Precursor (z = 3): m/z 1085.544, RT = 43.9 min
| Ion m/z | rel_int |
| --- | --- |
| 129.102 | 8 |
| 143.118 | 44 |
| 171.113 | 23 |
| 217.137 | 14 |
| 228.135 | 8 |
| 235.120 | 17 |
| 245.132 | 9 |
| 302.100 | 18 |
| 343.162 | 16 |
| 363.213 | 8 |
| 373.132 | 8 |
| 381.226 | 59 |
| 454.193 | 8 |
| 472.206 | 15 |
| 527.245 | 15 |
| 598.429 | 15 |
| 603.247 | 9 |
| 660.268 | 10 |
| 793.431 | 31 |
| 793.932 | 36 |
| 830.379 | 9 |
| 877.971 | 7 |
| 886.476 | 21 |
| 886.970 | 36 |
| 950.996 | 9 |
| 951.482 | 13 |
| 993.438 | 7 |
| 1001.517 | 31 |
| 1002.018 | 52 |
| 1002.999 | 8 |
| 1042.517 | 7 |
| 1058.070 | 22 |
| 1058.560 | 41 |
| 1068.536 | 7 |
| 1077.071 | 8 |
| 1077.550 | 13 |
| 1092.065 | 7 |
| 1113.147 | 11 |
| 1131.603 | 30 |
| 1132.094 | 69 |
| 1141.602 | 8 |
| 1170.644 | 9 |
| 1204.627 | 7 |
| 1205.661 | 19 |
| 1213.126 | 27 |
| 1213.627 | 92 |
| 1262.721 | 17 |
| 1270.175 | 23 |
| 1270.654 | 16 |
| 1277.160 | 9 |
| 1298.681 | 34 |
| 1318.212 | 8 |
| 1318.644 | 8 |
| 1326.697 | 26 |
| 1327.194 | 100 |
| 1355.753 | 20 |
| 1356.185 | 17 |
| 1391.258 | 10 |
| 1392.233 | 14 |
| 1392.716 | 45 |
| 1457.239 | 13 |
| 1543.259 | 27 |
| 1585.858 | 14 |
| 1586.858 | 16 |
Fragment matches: 381.23 is y3 | 1585.86 is y13 | 793.43 is y13(2+) | 886.48 is y14(2+) | 951.00 is y15(2+) | 1001.52 is y16(2+) | 1131.60 is y18(2+) | 1213.13 is y19(2+) | 1326.70 is y22(2+) | 171.11 is b2 | 228.14 is b3 | 343.16 is b4 | 472.21 is b5 | 603.25 is b6 | 660.27 is b7 | 830.38 is b9 | 993.44 is b10 | 129.10 is y1-18 | 363.21 is y3-18 | 454.19 is b5-18 | 143.12 is a2 | 302.10 is int GDE | 793.93 is y13(2+) 13C | 886.97 is y14(2+) 13C | 1002.02 is y16(2+) 13C | 1586.86 is y13 13C
Top candidate: AVGDEMGGLYFITEWPTQTRPFYTLPHK
Estimated confidence: 99%
Formula: C152H220N36O42S
Monoisotopic mass: 3253.5907 Da
Intensity explained: 42%
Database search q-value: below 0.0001
Protein: Aspartate--tRNA(Asp/Asn) ligase (aspS, Q6LWU0)
Protein positions: 317-344
Order not fixed by the main ion series: A1-V2, G8-L9, F11-I12, P16-L25, P26-K28

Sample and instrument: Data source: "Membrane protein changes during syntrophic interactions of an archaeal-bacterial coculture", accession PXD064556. Species listed for the study: Nitratidesulfovibrio vulgaris str. Hildenborough and Methanococcus maripaludis S2. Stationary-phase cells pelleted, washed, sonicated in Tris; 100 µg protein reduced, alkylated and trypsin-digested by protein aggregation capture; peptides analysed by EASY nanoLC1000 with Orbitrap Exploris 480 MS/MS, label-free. Recorded for this sample: treatment: monoculture; material: whole cells; medium: CCMA medium, anaerobic, 37 °C; time: stationary phase. The enzyme used for digestion was trypsin. The measurements used Orbitrap Exploris 480 as the mass spectrometer and HCD for fragmentation.